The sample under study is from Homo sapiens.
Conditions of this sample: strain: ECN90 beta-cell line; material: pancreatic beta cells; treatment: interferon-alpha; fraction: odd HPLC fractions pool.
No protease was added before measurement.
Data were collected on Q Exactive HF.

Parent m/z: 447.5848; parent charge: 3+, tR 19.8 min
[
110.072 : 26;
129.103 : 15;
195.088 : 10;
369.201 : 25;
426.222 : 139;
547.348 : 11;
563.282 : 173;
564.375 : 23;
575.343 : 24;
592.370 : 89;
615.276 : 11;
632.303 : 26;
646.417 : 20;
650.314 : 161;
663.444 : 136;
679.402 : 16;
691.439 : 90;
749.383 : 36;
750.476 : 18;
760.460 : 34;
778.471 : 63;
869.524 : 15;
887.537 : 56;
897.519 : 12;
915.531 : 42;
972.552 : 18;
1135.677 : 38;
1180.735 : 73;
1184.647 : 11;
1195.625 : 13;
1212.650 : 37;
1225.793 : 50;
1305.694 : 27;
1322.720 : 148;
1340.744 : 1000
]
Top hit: KLRGHVSHGHGR (high, 99%)
Modified residues: none
Elemental formula: C56H93N25O14
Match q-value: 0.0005
Source protein: Large ribosomal subunit protein uL15 (RPL27A, P46776)
Location: 10-21
Taxon: Homo sapiens
Observed mass: 1339.733 Da
Residues the ladder does not order: L2-H5, H10-R12
Fragment ions: y3 (369.20); y4 (426.22); y5 (563.28); y6 (650.31); y7 (749.38); y11 (1212.65); b5 (592.37); b6 (691.44); b7 (778.47); b8 (915.53); b9 (972.55); y6-H2O (632.30); y11-NH3 (1195.63); b5-NH3 (575.34); b7-H2O (760.46); b8-H2O (897.52); a5 (564.38); a6 (663.44); a7 (750.48); a8 (887.54); p (1340.74); imm(H) (110.07)